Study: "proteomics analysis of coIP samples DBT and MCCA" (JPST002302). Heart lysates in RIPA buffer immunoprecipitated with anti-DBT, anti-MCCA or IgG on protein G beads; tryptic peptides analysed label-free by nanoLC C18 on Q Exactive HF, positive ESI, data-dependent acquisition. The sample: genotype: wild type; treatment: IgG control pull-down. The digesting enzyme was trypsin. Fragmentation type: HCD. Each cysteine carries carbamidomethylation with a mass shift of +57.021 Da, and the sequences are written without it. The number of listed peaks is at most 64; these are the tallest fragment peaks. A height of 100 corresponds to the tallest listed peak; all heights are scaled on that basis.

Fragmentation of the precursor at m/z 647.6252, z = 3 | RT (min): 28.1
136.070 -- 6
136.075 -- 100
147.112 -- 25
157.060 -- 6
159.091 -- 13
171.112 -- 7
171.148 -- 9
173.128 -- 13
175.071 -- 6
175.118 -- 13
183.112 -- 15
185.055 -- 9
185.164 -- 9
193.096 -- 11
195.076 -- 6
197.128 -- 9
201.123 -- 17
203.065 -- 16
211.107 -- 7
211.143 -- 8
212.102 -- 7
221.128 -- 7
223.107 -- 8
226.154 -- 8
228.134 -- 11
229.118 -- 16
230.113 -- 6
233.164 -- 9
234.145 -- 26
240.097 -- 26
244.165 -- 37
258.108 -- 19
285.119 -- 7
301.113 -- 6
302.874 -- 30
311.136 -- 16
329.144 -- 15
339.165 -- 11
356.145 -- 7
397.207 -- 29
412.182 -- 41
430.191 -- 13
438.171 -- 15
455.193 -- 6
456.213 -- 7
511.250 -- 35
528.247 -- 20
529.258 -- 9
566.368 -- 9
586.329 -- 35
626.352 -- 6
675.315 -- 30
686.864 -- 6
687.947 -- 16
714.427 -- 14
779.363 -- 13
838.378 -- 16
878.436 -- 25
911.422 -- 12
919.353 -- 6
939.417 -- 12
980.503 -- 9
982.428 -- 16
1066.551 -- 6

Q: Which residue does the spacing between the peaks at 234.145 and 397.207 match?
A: Peak-to-peak difference 163.062; matches tyrosine (Y), residue mass 163.063.

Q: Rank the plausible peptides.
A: {"(ac)-NTATVLDSDGSYFMYSK": "90%"}

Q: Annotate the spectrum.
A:
136.075	immonium Y
147.112	y_1+
157.060	b_1+
173.128	internal-TV-CO
175.071	internal-DS-CO
183.112	internal-TV-H2O
185.055	internal-DS-H2O
201.123	internal-TV
203.065	internal-DS
229.118	internal-LD
230.113	a_2+
234.145	y_2+
240.097	b_2-H2O+
258.108	b_2+
311.136	b_3-H2O+
329.144	b_3+
397.207	y_3+
412.182	b_4-H2O+
430.191	b_4+
455.193	internal-GSYF
511.250	b_5-H2O+
528.247	y_4+
529.258	b_5+
675.315	y_5+
838.378	y_6+
982.428	y_8+